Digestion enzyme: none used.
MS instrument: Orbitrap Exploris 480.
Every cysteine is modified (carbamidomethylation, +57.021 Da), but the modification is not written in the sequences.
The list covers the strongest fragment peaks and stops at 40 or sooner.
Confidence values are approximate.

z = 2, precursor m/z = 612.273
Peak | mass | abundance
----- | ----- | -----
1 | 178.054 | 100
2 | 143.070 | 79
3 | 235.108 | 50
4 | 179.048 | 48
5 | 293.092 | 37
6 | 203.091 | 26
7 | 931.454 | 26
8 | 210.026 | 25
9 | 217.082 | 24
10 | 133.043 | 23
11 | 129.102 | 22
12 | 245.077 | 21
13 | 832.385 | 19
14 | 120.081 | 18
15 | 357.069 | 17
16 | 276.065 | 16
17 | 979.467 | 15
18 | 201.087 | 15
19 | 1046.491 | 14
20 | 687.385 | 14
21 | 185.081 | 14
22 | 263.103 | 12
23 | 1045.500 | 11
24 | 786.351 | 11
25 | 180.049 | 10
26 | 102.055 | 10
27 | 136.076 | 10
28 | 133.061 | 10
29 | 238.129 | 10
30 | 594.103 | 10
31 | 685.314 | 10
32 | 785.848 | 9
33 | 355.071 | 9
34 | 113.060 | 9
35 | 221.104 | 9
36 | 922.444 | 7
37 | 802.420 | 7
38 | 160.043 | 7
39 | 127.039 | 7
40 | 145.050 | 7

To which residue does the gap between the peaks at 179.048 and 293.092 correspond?
Delta = 114.044; match: asparagine (N) (residue mass 114.043).

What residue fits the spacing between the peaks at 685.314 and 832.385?
The two peaks differ by 147.071; this matches phenylalanine (F), residue mass 147.068.

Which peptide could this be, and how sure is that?
DEGPSKAFVNC
Reliability: high

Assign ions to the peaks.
{"y1": 179.048, "y2": 293.092, "y8": 922.444, "y9": 979.467, "b2": 245.077, "b7": 685.314, "b8": 832.385, "b9": 931.454, "b10": 1045.500, "y2-NH3": 276.065, "a2": 217.082, "Imm-E": 102.055, "Imm-F": 120.081, "Imm-C(cam)": 133.043}

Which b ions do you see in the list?
b2, b7, b8, b9 and b10.